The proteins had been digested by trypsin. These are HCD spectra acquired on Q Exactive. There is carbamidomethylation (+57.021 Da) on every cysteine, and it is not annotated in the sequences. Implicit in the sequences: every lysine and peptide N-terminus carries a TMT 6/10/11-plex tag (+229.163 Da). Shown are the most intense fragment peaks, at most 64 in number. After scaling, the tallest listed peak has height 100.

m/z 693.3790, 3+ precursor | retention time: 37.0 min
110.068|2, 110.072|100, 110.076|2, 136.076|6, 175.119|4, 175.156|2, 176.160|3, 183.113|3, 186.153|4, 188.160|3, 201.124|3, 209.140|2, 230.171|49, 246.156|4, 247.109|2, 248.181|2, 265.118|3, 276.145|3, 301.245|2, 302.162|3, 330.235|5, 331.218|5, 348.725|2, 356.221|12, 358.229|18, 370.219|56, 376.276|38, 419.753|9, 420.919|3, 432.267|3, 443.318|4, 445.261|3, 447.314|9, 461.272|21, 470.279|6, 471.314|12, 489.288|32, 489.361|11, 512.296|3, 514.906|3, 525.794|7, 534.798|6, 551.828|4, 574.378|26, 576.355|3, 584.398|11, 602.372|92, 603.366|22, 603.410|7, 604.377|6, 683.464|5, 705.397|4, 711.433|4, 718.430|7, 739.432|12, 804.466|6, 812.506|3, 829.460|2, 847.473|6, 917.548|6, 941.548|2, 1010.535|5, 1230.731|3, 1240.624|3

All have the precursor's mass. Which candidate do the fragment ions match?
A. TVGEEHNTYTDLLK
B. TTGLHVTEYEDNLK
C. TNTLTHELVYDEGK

(B)

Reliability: 99%
Fragment annotation:
110.072  immonium H
136.076  immonium Y
183.113  int VT-H2O
201.124  int VT
230.171  cleaved tag
331.218  b1
370.219  b5^2
376.276  y1
419.753  b6^2
432.267  b2
461.272  b7-H2O^2
470.279  b7^2
489.288  b3
489.361  y2
525.794  b8-H2O^2
534.798  b8^2
574.378  a4
602.372  b4
603.410  y3
711.433  a5
718.430  y4
739.432  b5
829.460  y5-H2O
847.473  y5
1010.535  y6
1240.624  y8